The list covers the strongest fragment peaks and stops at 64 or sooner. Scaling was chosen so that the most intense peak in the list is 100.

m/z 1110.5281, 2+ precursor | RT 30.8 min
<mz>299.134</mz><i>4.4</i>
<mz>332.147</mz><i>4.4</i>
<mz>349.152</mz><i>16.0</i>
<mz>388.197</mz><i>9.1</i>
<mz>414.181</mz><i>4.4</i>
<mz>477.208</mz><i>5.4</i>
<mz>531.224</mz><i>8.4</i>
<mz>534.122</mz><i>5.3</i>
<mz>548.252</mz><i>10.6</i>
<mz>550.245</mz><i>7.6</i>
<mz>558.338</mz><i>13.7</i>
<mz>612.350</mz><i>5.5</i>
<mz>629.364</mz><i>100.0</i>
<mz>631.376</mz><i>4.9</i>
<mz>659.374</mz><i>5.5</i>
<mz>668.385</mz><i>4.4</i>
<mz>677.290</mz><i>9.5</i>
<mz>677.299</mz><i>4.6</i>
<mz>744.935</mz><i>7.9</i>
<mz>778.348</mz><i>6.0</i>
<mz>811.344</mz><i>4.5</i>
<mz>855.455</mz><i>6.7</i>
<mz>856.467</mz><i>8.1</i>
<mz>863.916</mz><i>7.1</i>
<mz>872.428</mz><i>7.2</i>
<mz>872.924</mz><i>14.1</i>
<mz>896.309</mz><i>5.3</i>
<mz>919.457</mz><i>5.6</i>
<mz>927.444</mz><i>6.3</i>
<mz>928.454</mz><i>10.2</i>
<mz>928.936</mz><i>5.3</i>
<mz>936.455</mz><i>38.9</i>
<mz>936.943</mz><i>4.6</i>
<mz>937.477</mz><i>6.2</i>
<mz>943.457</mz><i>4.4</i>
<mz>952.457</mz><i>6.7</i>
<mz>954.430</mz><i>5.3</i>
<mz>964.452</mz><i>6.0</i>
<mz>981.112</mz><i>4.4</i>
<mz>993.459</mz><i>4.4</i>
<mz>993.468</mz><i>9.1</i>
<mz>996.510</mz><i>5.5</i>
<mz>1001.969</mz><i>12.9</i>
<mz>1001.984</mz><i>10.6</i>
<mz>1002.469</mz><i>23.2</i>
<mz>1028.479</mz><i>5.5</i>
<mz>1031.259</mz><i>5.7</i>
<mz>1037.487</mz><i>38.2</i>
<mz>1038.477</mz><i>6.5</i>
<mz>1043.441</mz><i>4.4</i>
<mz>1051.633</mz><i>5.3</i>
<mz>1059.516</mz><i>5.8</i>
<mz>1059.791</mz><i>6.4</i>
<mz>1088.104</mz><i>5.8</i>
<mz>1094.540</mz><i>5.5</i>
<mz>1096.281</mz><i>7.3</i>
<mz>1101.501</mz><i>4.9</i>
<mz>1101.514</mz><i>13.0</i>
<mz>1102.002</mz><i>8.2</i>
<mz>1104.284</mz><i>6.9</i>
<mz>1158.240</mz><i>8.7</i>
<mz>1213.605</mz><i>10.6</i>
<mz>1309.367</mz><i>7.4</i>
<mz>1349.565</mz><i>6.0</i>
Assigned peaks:
mz,ion
349.152,y3
477.208,y4
531.224,y5-17
548.252,y5
629.364,b6
677.290,y6
855.455,b8
863.916,b16-17^2
872.428,b16^2
872.924,b16^2+i
927.444,b17-18^2
936.455,b17^2
993.459,b18-17^2
1001.969,b18^2
1002.469,b18^2+i
1028.479,b19-18^2
1037.487,b19^2
1101.514,precursor-18^2
1102.002,precursor-17^2
1213.605,b11
Best candidate: KISQTAPEWTAQAMEAQMAQ
How sure: 90%
Modified residues: none
Calculated mass: 2219.0351 Da
Error: +3.0 ppm
Share of listed intensity explained: 56%
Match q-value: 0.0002
Source protein: COP9 signalosome complex subunit 4 (Cops4, O88544)
Protein positions: 387-406
Neutral mass: 2219.042 Da
Stretches of unproven order: K1-A6, P7-E8, W9-A11, Q12-M14

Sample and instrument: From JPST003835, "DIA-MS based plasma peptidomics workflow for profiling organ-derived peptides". Organism of origin: Mus musculus. Sample conditions: material: cerebellum; extract: endogenous peptide extract. Data were acquired on peptides that had not been treated with a protease. For these measurements the instrument was timsTOF HT.